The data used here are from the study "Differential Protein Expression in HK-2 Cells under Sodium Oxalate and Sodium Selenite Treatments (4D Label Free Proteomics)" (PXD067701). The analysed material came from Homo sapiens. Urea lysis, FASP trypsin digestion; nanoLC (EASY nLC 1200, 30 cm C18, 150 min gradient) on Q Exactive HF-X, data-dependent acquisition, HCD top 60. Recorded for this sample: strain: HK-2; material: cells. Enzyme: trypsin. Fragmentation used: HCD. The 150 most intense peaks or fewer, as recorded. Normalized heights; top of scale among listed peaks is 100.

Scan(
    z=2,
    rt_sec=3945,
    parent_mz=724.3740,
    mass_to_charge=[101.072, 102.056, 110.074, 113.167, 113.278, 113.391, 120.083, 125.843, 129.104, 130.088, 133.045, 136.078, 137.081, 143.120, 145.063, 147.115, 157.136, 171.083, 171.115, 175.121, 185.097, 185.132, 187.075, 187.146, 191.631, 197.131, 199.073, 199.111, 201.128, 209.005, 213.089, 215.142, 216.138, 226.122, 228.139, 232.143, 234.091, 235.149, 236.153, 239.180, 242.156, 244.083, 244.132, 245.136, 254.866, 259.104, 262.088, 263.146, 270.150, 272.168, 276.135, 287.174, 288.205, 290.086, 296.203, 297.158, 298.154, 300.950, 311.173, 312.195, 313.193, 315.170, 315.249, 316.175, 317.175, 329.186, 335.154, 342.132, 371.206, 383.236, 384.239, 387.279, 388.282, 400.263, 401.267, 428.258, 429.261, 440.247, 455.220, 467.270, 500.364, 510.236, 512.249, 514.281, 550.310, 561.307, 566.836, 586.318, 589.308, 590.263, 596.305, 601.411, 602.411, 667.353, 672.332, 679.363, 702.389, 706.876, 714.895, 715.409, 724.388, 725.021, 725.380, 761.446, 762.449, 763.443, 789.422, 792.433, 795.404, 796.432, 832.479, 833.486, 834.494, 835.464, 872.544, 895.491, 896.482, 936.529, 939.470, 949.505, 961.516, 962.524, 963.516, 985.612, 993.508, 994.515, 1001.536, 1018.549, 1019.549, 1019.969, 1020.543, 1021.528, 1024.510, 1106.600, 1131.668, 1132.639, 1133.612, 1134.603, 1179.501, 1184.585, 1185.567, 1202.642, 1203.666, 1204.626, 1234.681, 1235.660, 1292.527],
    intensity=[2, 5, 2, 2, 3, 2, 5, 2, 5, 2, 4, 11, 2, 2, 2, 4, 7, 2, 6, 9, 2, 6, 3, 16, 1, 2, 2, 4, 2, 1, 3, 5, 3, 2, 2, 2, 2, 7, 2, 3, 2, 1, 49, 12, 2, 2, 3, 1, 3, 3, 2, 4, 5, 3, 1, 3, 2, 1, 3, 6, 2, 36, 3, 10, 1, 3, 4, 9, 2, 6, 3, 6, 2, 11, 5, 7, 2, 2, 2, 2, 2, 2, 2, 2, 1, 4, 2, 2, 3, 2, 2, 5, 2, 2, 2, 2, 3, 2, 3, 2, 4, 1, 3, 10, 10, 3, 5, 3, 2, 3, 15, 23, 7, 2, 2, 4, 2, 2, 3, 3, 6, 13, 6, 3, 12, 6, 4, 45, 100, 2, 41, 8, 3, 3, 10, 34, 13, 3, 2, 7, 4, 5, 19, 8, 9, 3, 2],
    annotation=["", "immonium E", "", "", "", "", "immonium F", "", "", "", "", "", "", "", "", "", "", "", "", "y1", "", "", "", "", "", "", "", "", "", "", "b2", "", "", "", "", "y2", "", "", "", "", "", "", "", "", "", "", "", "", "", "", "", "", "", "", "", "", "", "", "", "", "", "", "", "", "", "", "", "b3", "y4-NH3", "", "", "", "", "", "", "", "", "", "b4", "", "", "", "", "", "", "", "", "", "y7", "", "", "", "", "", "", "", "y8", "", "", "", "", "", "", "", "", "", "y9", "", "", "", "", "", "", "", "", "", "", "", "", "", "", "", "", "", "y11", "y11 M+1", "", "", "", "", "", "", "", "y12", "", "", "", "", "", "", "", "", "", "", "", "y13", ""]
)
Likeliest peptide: DPELGFSISGGVGGR
Conf.: 0.90
Competing matches: none
Modified residues: none
Chemical formula: C62H98N18O22
Mass error: +16.0 ppm
Bond coverage: 8 of 14
Protein match: Erbin (ERBIN, Q96RT1)
Position in protein: 1329-1343
Protein's organism: Homo sapiens
Neutral mass: 1446.733 Da
Order taken from the database: D1-P2, G5-F6, S9-G13